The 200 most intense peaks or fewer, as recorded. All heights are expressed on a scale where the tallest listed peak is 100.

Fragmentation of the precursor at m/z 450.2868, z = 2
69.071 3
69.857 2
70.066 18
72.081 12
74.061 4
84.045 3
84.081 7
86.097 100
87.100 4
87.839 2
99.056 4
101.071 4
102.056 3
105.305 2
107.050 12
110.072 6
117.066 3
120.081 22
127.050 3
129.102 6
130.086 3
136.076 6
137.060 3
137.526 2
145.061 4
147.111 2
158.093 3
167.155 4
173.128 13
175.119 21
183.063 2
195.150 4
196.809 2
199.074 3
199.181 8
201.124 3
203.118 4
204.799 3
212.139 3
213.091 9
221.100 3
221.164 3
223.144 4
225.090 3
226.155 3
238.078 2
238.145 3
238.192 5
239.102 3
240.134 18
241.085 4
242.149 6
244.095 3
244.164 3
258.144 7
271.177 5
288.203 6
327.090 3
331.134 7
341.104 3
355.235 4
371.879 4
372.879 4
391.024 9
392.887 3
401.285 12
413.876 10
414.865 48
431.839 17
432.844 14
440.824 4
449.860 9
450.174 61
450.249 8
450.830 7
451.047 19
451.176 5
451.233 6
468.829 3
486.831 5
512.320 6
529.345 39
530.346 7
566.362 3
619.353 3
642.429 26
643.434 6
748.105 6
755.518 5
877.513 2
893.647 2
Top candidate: GSLIQLLR
How sure: confident, 99%
Mods: none; Theoretical neutral mass: 898.5600 Da; Matched intensity: 40%; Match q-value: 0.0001; Protein: Nucleolar GTP-binding protein 2 (NOG2, P53742); Species: Saccharomyces cerevisiae; Observed mass: 898.559 Da; Residues the ladder does not order: G1-S2
Interpreted peaks:
* 86.097 = immonium L/I
* 529.345 = y4
* 642.429 = y5
* 175.119 = y1
* 240.134 = b3-18
* 173.128 = internal SL-28
* 401.285 = y3
* 530.346 = y4 13C
* 258.144 = b3
* 512.320 = y4-17
* 242.149 = internal IQ
* 643.434 = y5 13C
* 288.203 = y2
* 755.518 = y6
* 271.177 = y2-17
* 355.235 = internal LIQ
* 101.071 = immonium Q
* 87.100 = immonium L/I 13C
* 145.061 = b2
* 117.066 = a2
* 127.050 = b2-18
* 158.093 = y1-17
* 84.045 = immonium Q-17
* 201.124 = internal SL

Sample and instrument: Sample: Saccharomyces cerevisiae. Conditions of this sample: strain: BY4741; material: anti-HA immunoprecipitate of cell lysate; genotype: wild type; treatment: anti-HA immunoprecipitation; medium: YPD; extract: in-gel tryptic digest. Protein cleavage by trypsin. Precursors were fragmented using HCD; instrument: Q Exactive HF.